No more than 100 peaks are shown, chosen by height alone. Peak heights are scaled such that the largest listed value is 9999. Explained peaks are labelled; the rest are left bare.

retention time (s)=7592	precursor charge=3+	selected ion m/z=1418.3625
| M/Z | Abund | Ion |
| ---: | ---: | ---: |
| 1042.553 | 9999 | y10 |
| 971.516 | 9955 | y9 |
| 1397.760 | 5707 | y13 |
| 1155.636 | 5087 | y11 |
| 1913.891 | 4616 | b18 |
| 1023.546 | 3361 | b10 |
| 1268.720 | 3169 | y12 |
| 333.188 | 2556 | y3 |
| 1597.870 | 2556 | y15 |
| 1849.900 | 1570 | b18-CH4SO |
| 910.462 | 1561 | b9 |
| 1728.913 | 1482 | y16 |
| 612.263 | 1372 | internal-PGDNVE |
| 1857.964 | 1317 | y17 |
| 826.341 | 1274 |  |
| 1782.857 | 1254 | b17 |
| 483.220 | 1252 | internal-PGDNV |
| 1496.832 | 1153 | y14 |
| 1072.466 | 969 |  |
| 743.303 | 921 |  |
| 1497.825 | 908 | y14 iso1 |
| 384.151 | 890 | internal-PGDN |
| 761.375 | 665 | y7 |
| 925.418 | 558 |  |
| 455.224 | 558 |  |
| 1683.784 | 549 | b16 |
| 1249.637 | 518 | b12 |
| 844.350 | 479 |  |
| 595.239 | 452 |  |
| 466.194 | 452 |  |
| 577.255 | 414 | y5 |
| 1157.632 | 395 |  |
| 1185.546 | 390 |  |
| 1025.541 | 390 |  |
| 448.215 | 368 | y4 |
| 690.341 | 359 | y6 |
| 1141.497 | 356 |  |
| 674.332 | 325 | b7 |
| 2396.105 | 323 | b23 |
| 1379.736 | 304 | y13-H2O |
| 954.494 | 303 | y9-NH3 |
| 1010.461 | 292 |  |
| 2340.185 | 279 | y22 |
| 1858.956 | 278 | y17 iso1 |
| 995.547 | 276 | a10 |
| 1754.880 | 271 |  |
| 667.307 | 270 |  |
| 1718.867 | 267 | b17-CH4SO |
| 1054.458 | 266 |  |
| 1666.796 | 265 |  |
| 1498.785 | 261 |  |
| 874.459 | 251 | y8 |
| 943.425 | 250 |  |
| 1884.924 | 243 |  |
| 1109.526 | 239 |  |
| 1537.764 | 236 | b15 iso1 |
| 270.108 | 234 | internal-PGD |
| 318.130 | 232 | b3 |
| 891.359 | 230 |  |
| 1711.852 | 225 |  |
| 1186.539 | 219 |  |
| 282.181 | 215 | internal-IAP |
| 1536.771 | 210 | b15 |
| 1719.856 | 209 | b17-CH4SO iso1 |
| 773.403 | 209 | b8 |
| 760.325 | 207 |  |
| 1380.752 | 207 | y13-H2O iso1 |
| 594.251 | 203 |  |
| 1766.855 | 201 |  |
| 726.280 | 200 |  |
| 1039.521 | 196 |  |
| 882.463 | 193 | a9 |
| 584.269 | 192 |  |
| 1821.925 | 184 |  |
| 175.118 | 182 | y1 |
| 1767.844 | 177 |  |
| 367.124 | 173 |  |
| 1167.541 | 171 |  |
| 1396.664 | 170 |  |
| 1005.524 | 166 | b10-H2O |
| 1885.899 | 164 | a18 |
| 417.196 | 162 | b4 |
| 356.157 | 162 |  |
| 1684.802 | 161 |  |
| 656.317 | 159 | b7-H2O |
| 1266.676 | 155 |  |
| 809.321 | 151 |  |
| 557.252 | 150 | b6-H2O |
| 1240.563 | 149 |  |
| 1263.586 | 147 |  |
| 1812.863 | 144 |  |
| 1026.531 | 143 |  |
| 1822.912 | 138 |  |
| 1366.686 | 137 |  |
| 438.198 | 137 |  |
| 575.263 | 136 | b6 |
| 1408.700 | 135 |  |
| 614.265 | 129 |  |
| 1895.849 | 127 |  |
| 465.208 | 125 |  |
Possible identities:
  TTDVTGVVHLPEGTEM(+15.99)VMPGDNVEMTVELIAPIAIEDGTR, probability 0.98
Modified residues: oxidation on M16 | Elemental formula: C181H298N46O65S3 | Mass error: +1.6 ppm | Share of listed intensity explained: 83% | Residues the ladder does not order: T1-D3, T5-G6, P11-E12, G13-E15, P19-V23, G38-T39

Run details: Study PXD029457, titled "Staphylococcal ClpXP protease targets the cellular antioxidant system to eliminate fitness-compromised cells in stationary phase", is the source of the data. Sampled organism(s): Staphylococcus aureus. Protease used: trypsin. MS/MS acquired on Orbitrap Fusion Lumos.